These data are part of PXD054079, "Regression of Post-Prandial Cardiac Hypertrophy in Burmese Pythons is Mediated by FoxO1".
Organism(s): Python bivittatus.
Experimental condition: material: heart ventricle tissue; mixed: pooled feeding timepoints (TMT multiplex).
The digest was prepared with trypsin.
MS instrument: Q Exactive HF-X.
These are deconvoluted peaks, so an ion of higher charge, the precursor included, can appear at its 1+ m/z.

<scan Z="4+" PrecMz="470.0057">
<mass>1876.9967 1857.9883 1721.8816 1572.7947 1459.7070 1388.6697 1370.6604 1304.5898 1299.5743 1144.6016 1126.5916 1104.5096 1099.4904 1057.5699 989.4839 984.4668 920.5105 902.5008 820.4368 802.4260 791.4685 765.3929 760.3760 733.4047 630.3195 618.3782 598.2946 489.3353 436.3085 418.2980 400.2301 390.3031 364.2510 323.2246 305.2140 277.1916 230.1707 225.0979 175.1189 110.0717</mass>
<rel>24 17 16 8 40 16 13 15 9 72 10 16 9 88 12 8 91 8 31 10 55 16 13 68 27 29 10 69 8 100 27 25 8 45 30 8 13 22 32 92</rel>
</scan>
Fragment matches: 418.30 (b(1)), 1144.60 (y(10)), 489.34 (b(2)), 733.40 (b(4)), 1459.71 (y(13)), 175.12 (y(1)), 305.21 (cleaved tag), 618.38 (b(3)), 630.32 (y(11) 2+), 390.30 (a(1)), 1877.00 (precursor), 1388.67 (y(12)), 1370.66 (y(12)-H2O)
Possible peptides:
1) [+304.2071]-LAEDGPAIRN[+0.9840]GRM[+15.9949]R | about even
2) [+304.2071]-LAEDGP[+15.9949]AIRN[+0.9840]GRMR | less likely
Localization is not certain.
Measured neutral mass: 1875.994 Da